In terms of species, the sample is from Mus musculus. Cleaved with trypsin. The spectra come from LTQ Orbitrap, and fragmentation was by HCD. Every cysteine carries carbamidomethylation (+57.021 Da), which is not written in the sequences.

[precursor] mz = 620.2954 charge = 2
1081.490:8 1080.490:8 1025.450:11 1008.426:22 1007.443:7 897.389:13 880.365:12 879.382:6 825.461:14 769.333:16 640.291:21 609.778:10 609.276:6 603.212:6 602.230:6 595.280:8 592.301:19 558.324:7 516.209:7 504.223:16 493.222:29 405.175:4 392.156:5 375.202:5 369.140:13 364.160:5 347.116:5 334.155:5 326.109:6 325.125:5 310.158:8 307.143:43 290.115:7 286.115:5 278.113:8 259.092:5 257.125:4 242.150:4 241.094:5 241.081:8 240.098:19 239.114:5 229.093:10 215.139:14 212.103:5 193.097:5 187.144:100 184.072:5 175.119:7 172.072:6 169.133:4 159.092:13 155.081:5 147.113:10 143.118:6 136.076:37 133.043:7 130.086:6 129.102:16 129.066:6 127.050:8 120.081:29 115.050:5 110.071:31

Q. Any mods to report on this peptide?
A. No, none.

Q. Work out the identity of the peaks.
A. 147.113 is y(1) +K, 307.143 is y(2) +C, 493.222 is y(3) +W, 640.291 is y(4) +F, 769.333 is y(5) +E, 897.389 is y(6) +Q, 1025.450 is y(7) +Q, 215.139 is b(2) +TL, 129.102 is y(1)-H2O, 130.086 is y(1)-NH3, 290.115 is y(2)-NH3, 879.382 is y(6)-H2O, 880.365 is y(6)-NH3, 1007.443 is y(7)-H2O, 1008.426 is y(7)-NH3, 504.223 is y(7)-H2O^2, 187.144 is a(2), 242.150 is internal LQ, 257.125 is internal QQ, 334.155 is internal FW, 347.116 is internal WC, 405.175 is internal QEF, 120.081 is immonium F, 133.043 is immonium C(cam), 159.092 is immonium W

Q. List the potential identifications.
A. TLQQEFWCK, 99%